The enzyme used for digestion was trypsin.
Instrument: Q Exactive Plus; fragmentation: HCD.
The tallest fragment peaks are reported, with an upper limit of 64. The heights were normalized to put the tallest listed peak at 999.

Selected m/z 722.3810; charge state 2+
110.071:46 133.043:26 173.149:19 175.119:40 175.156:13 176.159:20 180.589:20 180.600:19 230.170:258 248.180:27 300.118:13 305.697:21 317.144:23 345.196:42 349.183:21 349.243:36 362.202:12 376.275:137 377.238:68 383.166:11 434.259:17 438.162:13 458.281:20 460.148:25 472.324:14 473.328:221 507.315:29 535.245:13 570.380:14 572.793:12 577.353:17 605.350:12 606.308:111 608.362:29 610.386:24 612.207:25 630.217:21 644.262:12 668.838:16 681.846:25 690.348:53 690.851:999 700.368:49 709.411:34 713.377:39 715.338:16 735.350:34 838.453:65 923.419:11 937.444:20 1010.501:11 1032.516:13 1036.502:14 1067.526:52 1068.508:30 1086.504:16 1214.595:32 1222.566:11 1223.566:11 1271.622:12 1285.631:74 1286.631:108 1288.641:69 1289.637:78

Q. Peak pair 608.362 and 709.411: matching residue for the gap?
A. They sit 101.049 apart, and that matches threonine (T) (residue mass 101.048).

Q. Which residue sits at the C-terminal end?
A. K, lysine.

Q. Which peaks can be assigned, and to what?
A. 376.275 is y_1 +K(+229.16) | 507.315 is y_2 +M | 608.362 is y_3 +T | 709.411 is y_4 +T | 838.453 is y_5 +E | 1010.501 is y_7 +GD | 1067.526 is y_8 +G | 377.238 is b_1 +(+229.16)-F | 434.259 is b_2 +G | 606.308 is b_4 +GD | 735.350 is b_5 +E | 937.444 is b_7 +TT | 349.243 is a_1 | 713.377 is parent-H2O++ | 230.170 is whole tag

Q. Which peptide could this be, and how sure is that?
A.
#1 (+229.16)-FGGDETTMK(+229.16) (confidence 0.99)